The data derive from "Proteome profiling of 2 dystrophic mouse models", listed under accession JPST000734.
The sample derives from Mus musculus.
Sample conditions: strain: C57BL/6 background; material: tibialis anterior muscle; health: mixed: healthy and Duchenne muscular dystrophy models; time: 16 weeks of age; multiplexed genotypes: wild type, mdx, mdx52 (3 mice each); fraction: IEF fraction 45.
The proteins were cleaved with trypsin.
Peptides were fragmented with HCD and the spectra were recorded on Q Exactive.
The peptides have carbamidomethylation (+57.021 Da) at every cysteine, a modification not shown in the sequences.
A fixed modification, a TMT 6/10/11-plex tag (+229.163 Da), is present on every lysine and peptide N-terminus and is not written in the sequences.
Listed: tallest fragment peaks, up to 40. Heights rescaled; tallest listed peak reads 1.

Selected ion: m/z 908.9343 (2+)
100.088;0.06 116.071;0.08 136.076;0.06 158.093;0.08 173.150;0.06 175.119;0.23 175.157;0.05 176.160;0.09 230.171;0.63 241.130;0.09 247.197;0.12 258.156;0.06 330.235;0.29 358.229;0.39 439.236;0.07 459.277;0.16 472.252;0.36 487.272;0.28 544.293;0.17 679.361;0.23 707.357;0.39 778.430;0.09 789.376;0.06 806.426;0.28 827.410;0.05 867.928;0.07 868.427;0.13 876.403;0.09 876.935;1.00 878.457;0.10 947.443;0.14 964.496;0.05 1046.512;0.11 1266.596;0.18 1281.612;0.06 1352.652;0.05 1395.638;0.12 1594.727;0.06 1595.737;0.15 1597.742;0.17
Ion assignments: 175.119 (y1), 358.229 (b1), 487.272 (b2), 544.293 (b3), 707.357 (b4), 806.426 (b5), 964.496 (b7), 1281.612 (b10), 1352.652 (b11), 158.093 (y1-NH3), 258.156 (y2-CH4SO), 472.252 (y4-CH4SO), 789.376 (y7-CH4SO), 876.403 (y8-CH4SO), 947.443 (y9-CH4SO), 1046.512 (y10-CH4SO), 1266.596 (y12-CH4SO), 1395.638 (y13-CH4SO), 330.235 (a1), 459.277 (a2), 679.361 (a4), 778.430 (a5), 876.935 (p-CH4SO++), 136.076 (immonium Y), 230.171 (tag ion)
Sequence: QEGYVASSTEAE[+14.0157]M[+15.9949]R (prob. 0.85)
Formula: C72[13C]4H122N19[15N]O29S | Mass error: +1.6 ppm | Intensity explained: 80% | Bonds covered: 9 of 13 | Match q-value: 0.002 | Protein: Titin (Ttn, A2ASS6)